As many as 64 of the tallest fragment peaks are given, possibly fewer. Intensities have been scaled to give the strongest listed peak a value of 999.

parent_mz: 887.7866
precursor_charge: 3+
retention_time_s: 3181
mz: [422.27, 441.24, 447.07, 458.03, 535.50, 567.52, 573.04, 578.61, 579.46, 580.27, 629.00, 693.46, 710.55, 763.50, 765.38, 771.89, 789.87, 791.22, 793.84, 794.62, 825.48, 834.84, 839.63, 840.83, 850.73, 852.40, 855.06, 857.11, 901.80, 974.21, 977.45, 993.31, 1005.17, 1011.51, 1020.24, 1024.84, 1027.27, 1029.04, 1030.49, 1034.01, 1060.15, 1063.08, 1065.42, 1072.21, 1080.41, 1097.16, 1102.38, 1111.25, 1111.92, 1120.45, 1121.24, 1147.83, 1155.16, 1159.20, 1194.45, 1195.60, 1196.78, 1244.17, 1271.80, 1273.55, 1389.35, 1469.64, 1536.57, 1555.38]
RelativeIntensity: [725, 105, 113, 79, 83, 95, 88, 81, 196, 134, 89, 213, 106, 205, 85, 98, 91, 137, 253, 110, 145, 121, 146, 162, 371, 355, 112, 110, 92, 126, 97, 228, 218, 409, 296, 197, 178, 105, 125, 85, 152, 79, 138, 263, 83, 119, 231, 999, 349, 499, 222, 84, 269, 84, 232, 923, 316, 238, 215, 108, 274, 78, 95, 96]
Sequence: [+57.0215]-DVLM[+15.9949]TQTPLSLPVSLGDQASISC[+57.0215]R
Chance of being right: 0.35
Next best: other (confidence 0.65)
Marked peaks:
422.27 → y3 +SC[+57.0215]R
693.46 → y6 +ASI
993.31 → y9 +GDQ
852.40 → y16^2
1065.42 → y20^2
1195.60 → y22^2 +LM[+15.9949]
834.84 → b15^2
1120.45 → b21^2
1244.17 → b23^2 +SC[+57.0215]
1011.51 → b19-H2O^2
1155.16 → b22-H2O^2

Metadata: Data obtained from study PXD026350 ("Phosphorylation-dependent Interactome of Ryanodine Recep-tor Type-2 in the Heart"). The sample under study is from Mus musculus. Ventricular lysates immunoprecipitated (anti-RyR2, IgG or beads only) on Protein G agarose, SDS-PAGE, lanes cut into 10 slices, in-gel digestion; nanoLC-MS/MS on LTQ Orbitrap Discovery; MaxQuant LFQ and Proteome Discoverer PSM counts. Experimental condition: material: heart ventricle lysate. The proteins were cleaved with trypsin. Mass spectrometer: LTQ Orbitrap Discovery. Fragmentation method: CID. Fragment m/z values are accurate only to about 0.5.